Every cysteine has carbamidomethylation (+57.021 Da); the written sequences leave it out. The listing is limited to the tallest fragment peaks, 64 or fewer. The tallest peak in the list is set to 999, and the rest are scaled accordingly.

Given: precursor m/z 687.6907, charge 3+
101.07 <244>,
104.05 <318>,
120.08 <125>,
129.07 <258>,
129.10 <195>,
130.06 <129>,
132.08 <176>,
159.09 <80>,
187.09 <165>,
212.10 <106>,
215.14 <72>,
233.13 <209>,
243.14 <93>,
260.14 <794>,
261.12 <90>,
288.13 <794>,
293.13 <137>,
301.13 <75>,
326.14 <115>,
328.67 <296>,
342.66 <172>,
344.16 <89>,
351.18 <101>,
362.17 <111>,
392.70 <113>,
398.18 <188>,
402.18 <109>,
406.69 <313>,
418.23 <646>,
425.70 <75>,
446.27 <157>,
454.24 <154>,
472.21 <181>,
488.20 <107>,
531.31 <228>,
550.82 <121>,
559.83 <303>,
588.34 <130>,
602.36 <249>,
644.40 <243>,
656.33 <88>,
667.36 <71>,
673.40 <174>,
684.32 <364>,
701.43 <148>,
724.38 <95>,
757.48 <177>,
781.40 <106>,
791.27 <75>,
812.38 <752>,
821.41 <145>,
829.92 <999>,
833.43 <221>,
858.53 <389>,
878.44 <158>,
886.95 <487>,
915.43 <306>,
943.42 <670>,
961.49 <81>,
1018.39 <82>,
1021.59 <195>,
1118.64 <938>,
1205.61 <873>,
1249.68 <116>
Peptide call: NRCGPVQMPYTLLLPSSK [confident]
PTMs: only the fixed ones
Matched intensity: 50%
Backbone bonds with an ion: 11 of 17
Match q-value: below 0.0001
Order not shown by the fragments: N1-G4, P15-K18
What each peak is:
| m/z | ion |
|---|---|
| 418.23 | y4 |
| 531.31 | y5 |
| 644.40 | y6 |
| 757.48 | y7 |
| 858.53 | y8 |
| 1021.59 | y9 |
| 1118.64 | y10 |
| 559.83 | y10++ |
| 1249.68 | y11 |
| 488.20 | b4 |
| 293.13 | b5++ |
| 684.32 | b6 |
| 342.66 | b6++ |
| 812.38 | b7 |
| 406.69 | b7++ |
| 943.42 | b8 |
| 472.21 | b8++ |
| 129.10 | y1-H2O |
| 550.82 | y10-H2O++ |
| 398.18 | b7-NH3++ |
| 656.33 | a6 |
| 915.43 | a8 |
| 215.14 | int(TL) |
| 233.13 | int(PY-CO) |
| 261.12 | int(PY) |
| 344.16 | int(PYT-H2O) |
| 362.17 | int(PYT) |
| 101.07 | Imm-Q |
| 104.05 | Imm-M |

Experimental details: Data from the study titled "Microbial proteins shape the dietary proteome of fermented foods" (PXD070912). Sample details: material: tempeh; extract: SDS lysate, S-Trap tryptic peptides. The peptides come from proteins digested with trypsin. Mass spectrometer: Orbitrap Exploris 480. Fragmentation method: HCD.